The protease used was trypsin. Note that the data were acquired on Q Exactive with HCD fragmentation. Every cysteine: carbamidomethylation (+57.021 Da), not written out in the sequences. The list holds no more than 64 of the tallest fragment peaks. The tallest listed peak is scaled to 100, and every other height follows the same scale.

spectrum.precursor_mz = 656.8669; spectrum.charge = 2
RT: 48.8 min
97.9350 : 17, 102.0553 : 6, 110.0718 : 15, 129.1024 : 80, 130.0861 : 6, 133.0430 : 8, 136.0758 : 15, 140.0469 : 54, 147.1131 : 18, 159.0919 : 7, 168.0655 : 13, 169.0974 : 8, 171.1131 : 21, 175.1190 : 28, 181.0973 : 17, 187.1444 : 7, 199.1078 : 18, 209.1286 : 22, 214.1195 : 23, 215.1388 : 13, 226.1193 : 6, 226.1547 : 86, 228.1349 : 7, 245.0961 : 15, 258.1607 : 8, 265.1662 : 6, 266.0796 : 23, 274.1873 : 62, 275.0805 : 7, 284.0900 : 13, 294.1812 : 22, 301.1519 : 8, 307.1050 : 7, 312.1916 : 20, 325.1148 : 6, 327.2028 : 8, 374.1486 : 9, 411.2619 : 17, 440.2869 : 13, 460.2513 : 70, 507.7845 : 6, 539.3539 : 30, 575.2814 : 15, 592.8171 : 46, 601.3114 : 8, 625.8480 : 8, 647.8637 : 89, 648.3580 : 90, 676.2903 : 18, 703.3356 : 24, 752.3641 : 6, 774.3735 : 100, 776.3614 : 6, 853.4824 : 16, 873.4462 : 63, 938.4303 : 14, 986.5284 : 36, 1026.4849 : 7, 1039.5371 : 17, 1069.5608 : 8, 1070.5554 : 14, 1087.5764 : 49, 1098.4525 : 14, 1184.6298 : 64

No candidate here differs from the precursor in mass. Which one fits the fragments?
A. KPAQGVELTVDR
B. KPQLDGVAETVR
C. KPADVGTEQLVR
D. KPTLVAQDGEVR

KPTLVAQDGEVR, option D. Matched fragment ions of the b and y series: 5 for A, 7 for B, 7 for C and 17 for D.

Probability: 0.99
Ion assignments: imm. E at 102.0553, internal-VA at 171.1131, y(1) at 175.1190, internal-PT-H2O at 181.0973, internal-TL-CO at 187.1444, internal-PT at 199.1078, b(2)-NH3 at 209.1286, internal-TL at 215.1388, b(2) at 226.1547, y(2) at 274.1873, internal-PTL-H2O at 294.1812, internal-PTL at 312.1916, b(3) at 327.2028, internal-PTLV at 411.2619, b(4) at 440.2869, y(4) at 460.2513, b(5) at 539.3539, y(5) at 575.2814, y(11)++ at 592.8171, precursor-H2O++ at 647.8637, precursor-NH3++ at 648.3580, y(6) at 703.3356, y(7) at 774.3735, b(8) at 853.4824, y(8) at 873.4462, y(9) at 986.5284, b(10) at 1039.5371, y(10)-H2O at 1069.5608, y(10)-NH3 at 1070.5554, y(10) at 1087.5764, y(11) at 1184.6298